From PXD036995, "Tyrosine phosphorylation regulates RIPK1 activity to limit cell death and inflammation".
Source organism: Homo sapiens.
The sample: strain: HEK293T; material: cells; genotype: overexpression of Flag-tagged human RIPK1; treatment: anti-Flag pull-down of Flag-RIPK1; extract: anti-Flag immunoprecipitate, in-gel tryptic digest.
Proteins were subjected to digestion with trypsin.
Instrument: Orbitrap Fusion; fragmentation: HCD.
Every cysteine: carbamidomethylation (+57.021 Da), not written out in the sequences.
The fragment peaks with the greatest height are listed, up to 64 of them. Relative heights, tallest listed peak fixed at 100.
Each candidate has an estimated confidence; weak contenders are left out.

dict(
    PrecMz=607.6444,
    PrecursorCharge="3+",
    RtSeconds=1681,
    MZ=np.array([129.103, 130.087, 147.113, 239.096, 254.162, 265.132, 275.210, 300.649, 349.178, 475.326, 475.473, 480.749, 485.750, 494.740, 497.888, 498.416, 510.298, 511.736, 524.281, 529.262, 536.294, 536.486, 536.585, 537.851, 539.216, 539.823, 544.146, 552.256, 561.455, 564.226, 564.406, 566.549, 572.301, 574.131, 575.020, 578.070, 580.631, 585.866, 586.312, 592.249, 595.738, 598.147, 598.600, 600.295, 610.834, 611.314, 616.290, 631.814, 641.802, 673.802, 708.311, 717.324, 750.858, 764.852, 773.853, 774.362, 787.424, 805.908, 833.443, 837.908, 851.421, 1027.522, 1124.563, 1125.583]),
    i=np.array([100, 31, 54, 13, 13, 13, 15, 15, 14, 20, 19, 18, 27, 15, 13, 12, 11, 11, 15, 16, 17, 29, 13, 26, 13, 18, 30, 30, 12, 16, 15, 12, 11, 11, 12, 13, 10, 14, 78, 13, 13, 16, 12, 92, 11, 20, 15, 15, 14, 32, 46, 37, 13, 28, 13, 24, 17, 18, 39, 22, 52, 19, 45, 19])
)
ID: RPM(ox)QAPPGHDQDSLKK
How sure: 98%
Modifications: oxidation on M3
Molecular formula: C76H125N25O25S
Monoisotopic mass: 1819.8999 Da
Precursor mass error: +6.3 ppm
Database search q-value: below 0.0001
Protein's organism: Homo sapiens
Residues the ladder does not order: R1-P2, M3-Q4
Explained peaks:
147.113 y1
275.210 y2
475.326 y4
833.443 y7
485.750 y8^2+
1027.522 y9
1124.563 y10
611.314 y11^2+
254.162 b2
529.262 b4
265.132 b4^2+
600.295 b5
300.649 b5^2+
349.178 b6^2+
851.421 b8
494.740 b9^2+
552.256 b10^2+
616.290 b11^2+
673.802 b12^2+
717.324 b13^2+
773.853 b14^2+
837.908 b15^2+
129.103 y1-18
130.087 y1-17
536.294 b5-64
787.424 b8-64
708.311 b13-18^2+
764.852 b14-18^2+
572.301 a5
586.312 p-64^3+